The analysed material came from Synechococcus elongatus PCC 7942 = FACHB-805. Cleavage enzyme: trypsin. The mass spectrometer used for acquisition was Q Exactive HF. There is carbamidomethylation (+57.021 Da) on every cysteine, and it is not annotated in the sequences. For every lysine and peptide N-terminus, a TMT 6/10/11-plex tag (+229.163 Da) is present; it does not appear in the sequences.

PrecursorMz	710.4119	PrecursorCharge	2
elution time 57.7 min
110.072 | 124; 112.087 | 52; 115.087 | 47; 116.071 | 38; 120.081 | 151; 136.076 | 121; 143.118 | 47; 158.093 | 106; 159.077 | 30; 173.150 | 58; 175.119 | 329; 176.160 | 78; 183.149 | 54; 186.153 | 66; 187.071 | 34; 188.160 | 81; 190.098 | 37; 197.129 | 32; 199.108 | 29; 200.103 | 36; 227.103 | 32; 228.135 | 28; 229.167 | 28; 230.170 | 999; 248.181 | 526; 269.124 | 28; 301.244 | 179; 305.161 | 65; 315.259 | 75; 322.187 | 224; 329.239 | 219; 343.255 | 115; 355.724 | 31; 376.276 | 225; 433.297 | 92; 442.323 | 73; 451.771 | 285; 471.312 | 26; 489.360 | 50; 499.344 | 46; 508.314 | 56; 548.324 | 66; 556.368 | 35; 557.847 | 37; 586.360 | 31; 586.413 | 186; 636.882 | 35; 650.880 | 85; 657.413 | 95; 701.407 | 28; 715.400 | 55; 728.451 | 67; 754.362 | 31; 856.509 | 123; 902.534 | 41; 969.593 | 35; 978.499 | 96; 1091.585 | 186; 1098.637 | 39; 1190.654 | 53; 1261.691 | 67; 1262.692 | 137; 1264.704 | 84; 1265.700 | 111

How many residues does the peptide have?
Residues: 11.

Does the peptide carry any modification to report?
No.

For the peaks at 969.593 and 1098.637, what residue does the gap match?
Spacing 129.044 -> glutamate (E), residue mass 129.043.

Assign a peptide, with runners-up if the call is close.
VLGGTAQLEFR
Confidence: 99%

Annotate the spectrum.
112.087 (immonium R-17) | 120.081 (immonium F) | 158.093 (y1-17) | 175.119 (y1) | 228.135 (int. LGG) | 230.170 (intact tag) | 301.244 (a1) | 305.161 (y2-17) | 322.187 (y2) | 329.239 (b1) | 442.323 (b2) | 499.344 (b3) | 556.368 (b4) | 657.413 (b5) | 701.407 (p-18^2) | 728.451 (b6) | 856.509 (b7) | 969.593 (b8) | 978.499 (y9) | 1091.585 (y10) | 1098.637 (b9)